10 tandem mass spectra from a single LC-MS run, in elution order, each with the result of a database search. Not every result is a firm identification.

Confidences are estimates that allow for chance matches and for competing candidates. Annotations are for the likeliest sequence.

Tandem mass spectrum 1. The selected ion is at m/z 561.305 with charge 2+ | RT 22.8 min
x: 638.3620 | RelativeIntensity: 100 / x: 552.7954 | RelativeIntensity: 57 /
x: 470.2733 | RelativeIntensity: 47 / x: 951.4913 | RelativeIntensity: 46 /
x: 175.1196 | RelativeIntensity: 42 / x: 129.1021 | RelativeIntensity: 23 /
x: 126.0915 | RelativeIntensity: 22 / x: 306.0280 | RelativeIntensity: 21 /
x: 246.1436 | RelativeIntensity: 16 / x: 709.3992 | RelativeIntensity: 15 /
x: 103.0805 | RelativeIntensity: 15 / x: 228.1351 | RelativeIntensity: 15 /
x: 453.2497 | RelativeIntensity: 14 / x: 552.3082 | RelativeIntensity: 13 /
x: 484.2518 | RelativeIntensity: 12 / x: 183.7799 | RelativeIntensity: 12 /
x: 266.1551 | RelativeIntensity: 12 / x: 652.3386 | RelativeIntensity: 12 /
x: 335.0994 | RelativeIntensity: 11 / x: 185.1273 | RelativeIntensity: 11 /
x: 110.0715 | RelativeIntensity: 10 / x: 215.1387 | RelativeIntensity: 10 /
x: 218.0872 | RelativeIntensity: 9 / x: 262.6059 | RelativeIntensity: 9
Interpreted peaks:
ion	m/z
y1 +R	175.1196
y4 +PPT	470.2733
y6 +PA	638.3620
y7 +A	709.3992
y10 +GGQ	951.4913
b2 +(ac)-KG	228.1351
b5 +GQA	484.2518
b7 +PA	652.3386
y4-NH3	453.2497
parent-H2O++	552.3082
parent-NH3++	552.7954
Sequence: (ac)-KGGQAPAPPTR (very likely, 85%); else something else (long shot, 15%)

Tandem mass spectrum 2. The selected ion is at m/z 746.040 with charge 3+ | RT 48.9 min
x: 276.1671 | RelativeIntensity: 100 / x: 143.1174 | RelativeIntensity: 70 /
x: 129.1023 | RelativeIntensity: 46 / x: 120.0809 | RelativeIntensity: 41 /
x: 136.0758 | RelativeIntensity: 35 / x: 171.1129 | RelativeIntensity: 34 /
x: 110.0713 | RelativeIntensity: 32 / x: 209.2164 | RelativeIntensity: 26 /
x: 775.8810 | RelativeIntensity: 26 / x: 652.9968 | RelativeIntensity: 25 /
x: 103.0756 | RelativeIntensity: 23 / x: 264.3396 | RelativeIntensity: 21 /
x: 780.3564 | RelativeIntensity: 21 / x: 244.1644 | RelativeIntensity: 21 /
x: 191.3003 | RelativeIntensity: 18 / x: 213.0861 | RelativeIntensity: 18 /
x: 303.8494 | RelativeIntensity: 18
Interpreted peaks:
ion	m/z
y2 +PK	244.1644
y14++	775.8810
b2 +GI	171.1129
y1-H2O	129.1023
a2	143.1174
immonium F	120.0809
immonium Y	136.0758
Sequence: GILGSQEPDFKGVQPYAGM(ox)PK picked at isotope +1 (toss-up, 45%); else GILGSQ(deam)EPDFKGVQPYAGM(ox)PK (long shot, 5%); else something else (toss-up, 50%)
The extra dalton could be deamidation or an isotope peak.

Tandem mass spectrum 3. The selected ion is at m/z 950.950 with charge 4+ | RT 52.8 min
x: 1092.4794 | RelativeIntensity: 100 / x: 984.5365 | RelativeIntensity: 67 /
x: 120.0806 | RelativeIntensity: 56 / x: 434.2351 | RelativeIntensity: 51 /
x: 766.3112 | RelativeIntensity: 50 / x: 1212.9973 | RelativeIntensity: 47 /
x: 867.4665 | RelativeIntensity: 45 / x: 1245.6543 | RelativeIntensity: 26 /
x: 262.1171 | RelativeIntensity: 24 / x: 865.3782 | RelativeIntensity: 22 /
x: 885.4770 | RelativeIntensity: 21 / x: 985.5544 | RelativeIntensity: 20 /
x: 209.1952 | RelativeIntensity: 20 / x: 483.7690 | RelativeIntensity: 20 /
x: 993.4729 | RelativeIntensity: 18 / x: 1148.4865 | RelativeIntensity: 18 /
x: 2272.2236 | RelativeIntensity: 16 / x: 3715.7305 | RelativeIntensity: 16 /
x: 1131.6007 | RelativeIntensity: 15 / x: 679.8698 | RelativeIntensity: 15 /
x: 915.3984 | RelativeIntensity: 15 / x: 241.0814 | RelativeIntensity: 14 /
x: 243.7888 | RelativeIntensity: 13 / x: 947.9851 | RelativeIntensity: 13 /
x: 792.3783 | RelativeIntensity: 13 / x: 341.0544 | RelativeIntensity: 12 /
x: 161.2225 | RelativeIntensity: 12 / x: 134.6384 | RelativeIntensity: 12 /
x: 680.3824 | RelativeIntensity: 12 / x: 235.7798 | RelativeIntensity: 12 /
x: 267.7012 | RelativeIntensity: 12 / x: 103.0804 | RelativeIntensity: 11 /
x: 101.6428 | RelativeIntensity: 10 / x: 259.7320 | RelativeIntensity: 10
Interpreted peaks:
ion	m/z
y6	766.3112
y7 +V	865.3782
y8 +K	993.4729
y18++	1092.4794
b9	885.4770
b10 +V	984.5365
b11 +F	1131.6007
b12 +N	1245.6543
b13++ +I	679.8698
y19-NH3++	1148.4865
b9-H2O	867.4665
b9-H2O++	434.2351
b10-H2O++	483.7690
int. FN	262.1171
immonium F	120.0806
Sequence: RLLGADSATVFNIQEPEEETANQEYKVSSC(cam)EQR picked at isotope +2 (toss-up, 50%); else RLLGADSATVFNIQEPEEETAN(deam)QEYKVSSC(cam)EQR picked at isotope +1 (long shot, 25%); else RLLGADSATVFNIQ(deam)EPEEETANQEYKVSSC(cam)EQR picked at isotope +1 (long shot, 10%); else RLLGADSATVFNIQEPEEETANQ(deam)EYKVSSC(cam)EQR picked at isotope +1 (long shot, 5%)
The extra dalton could be deamidation or an isotope peak.

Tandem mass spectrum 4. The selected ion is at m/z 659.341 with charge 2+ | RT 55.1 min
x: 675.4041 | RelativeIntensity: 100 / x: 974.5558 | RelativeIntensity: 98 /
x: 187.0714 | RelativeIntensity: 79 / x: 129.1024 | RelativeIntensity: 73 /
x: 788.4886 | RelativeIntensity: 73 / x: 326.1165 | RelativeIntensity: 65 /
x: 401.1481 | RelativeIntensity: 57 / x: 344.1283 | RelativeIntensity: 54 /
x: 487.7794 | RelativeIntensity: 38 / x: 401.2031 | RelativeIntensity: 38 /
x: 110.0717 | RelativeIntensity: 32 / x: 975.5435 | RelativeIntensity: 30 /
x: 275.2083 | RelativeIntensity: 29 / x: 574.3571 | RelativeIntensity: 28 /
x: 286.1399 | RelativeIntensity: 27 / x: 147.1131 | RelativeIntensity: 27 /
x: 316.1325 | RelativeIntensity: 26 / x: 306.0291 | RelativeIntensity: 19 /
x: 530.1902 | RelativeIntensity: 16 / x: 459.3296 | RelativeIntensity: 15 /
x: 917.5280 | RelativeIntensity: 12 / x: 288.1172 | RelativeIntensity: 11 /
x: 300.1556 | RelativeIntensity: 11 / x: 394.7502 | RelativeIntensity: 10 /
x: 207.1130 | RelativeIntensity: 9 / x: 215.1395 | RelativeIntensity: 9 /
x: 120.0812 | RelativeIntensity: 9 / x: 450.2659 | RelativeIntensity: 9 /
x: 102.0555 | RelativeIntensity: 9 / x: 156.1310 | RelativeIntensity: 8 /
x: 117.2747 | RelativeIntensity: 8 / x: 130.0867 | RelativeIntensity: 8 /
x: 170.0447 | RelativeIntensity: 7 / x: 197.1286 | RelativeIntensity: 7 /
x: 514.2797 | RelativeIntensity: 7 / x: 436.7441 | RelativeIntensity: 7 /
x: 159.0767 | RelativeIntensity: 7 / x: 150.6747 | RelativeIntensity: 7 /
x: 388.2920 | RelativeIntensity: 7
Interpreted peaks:
ion	m/z
y1 +K	147.1131
y2 +K	275.2083
y3 +L	388.2920
y4 +A	459.3296
y5 +D	574.3571
y6 +T	675.4041
y7 +I	788.4886
y7++	394.7502
y8 +E	917.5280
y9 +G	974.5558
y9++	487.7794
b3 +C(pyrocam)TV	344.1283
b4 +G	401.1481
b5 +E	530.1902
y1-H2O	129.1024
y1-NH3	130.0867
y8-H2O++	450.2659
b3-H2O	326.1165
a3	316.1325
int. GE-CO	159.0767
int. GE	187.0714
int. IT-H2O	197.1286
int. IT	215.1395
int. VGE	286.1399
int. TDA	288.1172
int. GEI	300.1556
int. GEIT	401.2031
immonium E	102.0555
Sequence: C(pyrocam)TVGEITDALKK (likely, 70%); else something else (long shot, 30%)

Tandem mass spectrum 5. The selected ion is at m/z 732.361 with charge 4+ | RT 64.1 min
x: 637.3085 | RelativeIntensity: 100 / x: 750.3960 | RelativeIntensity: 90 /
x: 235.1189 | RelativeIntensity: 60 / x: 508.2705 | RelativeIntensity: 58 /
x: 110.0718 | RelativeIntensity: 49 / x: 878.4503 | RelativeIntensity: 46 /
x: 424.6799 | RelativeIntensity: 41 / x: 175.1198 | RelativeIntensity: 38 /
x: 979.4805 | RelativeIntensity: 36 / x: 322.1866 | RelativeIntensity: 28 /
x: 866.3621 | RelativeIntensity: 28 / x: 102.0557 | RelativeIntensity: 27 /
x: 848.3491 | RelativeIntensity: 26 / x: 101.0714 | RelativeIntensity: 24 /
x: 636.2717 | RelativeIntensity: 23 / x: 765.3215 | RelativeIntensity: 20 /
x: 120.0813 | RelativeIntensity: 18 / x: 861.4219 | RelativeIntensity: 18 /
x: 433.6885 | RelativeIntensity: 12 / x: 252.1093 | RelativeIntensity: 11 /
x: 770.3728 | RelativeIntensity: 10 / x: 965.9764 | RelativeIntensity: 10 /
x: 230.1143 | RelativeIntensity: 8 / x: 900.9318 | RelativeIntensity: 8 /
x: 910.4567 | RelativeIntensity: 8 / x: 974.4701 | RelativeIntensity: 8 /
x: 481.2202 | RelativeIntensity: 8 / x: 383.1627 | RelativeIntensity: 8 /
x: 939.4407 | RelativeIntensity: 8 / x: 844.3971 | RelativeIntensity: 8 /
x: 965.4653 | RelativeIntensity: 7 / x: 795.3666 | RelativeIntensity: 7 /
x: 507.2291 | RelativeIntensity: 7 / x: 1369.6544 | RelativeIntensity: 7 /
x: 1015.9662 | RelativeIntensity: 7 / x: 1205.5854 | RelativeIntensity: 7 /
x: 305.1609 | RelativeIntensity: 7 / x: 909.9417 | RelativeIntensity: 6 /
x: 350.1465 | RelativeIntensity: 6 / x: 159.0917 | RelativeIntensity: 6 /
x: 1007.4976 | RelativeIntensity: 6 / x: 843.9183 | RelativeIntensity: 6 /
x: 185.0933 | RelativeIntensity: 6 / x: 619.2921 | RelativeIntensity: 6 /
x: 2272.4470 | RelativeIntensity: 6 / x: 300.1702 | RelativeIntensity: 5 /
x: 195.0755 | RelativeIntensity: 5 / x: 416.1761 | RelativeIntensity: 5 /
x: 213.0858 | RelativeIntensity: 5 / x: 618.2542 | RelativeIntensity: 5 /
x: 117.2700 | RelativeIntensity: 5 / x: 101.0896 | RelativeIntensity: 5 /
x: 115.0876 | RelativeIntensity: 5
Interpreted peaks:
ion	m/z
y1 +R	175.1198
y2 +F	322.1866
y3 +W	508.2705
y4 +E	637.3085
y5 +I	750.3960
y6 +Q	878.4503
y7 +T	979.4805
y10 +FNE	1369.6544
y13++ +NHT	861.4219
b2 +HP	235.1189
b3 +N(deam)	350.1465
b6 +GTQ	636.2717
b7 +E	765.3215
b7++	383.1627
b8 +T	866.3621
b8++	433.6885
b16++	909.9417
b17++ +E	974.4701
y2-NH3	305.1609
y4-H2O	619.2921
y12-H2O++	795.3666
y15-NH3++	965.9764
b6-H2O	618.2542
b8-H2O	848.3491
b8-H2O++	424.6799
b9-H2O++	481.2202
b14-H2O++	770.3728
b15-H2O++	843.9183
b15-NH3++	844.3971
b16-H2O++	900.9318
b17-H2O++	965.4653
b18-H2O++	1015.9662
int. PN(deam)-CO	185.0933
int. PN(deam)	213.0858
int. TQ	230.1143
int. NH	252.1093
int. GTQE	416.1761
immonium Q	101.0714
immonium E	102.0557
immonium H	110.0718
immonium F	120.0813
immonium W	159.0917
Sequence: HPN(deam)GTQETILLNHTFNETQIEWFR (very likely, 90%); else HPNGTQ(deam)ETILLNHTFNETQIEWFR (long shot, 5%)
Positional isomers that this scan does not fully resolve.

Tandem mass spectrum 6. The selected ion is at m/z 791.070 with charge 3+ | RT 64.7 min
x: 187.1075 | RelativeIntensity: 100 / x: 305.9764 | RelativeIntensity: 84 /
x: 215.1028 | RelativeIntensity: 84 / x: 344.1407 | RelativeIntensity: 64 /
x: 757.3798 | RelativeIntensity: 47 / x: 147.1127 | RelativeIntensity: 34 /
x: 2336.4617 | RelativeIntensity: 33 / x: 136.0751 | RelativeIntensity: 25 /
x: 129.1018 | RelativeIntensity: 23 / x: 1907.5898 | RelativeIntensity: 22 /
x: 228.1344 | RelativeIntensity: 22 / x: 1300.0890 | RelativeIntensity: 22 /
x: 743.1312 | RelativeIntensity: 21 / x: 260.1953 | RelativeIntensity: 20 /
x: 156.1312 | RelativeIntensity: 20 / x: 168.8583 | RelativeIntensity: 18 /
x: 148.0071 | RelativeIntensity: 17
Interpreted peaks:
ion	m/z
y1 +K	147.1127
y2 +L	260.1953
y13++	757.3798
b2 +DV	215.1028
b3 +E	344.1407
y1-H2O	129.1018
a2	187.1075
Sequence: DVELADTLPEGDREALWAELK picked at isotope +1 (very likely, 90%)

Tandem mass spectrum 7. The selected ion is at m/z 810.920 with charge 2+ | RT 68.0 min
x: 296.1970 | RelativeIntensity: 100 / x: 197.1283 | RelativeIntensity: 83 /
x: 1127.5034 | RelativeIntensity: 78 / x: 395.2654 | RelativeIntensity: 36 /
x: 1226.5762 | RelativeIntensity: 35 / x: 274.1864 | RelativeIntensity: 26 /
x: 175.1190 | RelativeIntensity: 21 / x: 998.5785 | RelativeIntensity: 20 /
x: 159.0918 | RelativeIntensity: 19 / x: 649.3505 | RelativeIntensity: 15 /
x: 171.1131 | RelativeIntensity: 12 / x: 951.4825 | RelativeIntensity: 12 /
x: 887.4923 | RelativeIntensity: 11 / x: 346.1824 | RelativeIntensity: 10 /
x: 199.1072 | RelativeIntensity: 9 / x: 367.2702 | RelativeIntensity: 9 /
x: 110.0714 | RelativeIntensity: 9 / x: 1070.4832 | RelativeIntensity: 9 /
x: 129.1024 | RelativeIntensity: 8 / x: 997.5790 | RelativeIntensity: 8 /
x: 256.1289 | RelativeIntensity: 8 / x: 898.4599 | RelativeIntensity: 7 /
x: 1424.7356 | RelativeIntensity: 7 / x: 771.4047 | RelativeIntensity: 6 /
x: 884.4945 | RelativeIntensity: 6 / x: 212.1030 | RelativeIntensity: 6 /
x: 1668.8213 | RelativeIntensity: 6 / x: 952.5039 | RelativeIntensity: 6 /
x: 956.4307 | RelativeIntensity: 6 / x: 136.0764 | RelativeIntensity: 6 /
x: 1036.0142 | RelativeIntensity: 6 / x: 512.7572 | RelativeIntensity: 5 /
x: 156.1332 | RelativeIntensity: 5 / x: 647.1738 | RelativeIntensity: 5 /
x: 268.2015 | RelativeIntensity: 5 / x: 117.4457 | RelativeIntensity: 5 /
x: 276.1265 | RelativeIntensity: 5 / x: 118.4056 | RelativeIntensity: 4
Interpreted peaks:
ion	m/z
y1 +R	175.1190
y3 +GN	346.1824
y8	956.4307
y9 +N	1070.4832
y10 +G	1127.5034
y11 +V	1226.5762
b2 +(+26)-IG	197.1283
b3 +V	296.1970
b4 +V	395.2654
a3	268.2015
a4	367.2702
Sequence: (+26)-IGVVVGNC(cam)FGFVGNR (very likely, 85%); else something else (long shot, 15%)

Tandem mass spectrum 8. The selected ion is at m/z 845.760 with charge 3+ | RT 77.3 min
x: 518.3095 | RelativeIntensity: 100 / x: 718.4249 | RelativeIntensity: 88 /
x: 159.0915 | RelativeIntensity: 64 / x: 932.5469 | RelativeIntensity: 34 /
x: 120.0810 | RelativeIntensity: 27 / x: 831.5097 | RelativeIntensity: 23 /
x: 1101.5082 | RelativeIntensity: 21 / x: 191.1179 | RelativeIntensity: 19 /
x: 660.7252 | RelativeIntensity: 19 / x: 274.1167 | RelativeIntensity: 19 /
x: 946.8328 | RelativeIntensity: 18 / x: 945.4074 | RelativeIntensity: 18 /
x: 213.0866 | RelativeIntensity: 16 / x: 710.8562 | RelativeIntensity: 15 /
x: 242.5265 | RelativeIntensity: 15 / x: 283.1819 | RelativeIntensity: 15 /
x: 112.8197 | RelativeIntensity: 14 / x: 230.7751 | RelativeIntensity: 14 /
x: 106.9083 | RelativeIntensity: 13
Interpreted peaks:
ion	m/z
y4	518.3095
y6 +SI	718.4249
y7 +L	831.5097
y8 +T	932.5469
b8	945.4074
b10 +GV	1101.5082
a2	191.1179
int. SW	274.1167
immonium F	120.0810
immonium W	159.0915
Sequence: AFSELMEHGVVSWETLSIPFVR picked at isotope +1 (very likely, 90%)

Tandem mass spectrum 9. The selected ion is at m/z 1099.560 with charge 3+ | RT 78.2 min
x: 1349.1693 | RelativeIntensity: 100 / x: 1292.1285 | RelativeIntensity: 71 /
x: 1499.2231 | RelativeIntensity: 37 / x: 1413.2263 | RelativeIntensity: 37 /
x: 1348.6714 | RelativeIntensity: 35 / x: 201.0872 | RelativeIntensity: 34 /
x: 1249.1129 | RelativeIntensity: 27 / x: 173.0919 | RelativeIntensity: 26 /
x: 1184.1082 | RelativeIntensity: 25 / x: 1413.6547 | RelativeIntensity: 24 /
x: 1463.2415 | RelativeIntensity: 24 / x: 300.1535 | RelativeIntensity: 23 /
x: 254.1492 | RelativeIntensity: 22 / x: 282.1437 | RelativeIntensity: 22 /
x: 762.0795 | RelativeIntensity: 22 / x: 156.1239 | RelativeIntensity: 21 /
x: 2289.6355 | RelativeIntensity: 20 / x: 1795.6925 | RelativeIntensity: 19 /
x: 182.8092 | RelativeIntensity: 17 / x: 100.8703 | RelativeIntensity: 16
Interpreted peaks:
ion	m/z
y18++	1184.1082
y20++ +SE	1292.1285
y21++ +L	1348.6714
y23++ +TQ	1463.2415
b2 +EA	201.0872
b3 +V	300.1535
b3-H2O	282.1437
a2	173.0919
y21++ iso1	1349.1693
Sequence: EAVATQLSESYYILRPEVVESYMYLWR picked at isotope +1 (toss-up, 55%); else something else (toss-up, 45%)

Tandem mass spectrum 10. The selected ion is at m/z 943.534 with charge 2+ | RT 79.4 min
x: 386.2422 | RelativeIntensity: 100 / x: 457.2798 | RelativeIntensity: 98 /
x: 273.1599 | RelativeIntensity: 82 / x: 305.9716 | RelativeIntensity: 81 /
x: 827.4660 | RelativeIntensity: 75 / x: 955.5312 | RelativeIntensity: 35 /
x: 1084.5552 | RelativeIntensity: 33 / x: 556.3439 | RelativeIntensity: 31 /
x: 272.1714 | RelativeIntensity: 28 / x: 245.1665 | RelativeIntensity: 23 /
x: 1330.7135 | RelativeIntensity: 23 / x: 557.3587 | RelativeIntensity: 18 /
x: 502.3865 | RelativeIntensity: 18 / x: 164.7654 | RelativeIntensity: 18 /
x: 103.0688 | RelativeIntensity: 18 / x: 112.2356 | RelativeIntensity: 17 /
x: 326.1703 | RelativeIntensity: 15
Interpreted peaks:
ion	m/z
y2 +PR	272.1714
y7	827.4660
y8 +Q	955.5312
y11 +FVE	1330.7135
b2 +(+26)-VF	273.1599
b3 +L	386.2422
b4 +A	457.2798
b5 +V	556.3439
a2	245.1665
Sequence: (+26)-VFLAVFVEQPTPFLPR (toss-up, 40%); else something else (toss-up, 60%)

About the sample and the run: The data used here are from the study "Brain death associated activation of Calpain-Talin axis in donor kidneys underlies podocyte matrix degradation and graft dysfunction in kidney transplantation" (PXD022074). Species: Homo sapiens. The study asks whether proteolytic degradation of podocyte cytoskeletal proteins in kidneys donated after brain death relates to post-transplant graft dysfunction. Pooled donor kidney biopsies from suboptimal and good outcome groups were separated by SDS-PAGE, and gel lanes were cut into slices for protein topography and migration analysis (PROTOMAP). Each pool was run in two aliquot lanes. Digestion enzyme: trypsin. The mass spectrometer was Q Exactive HF.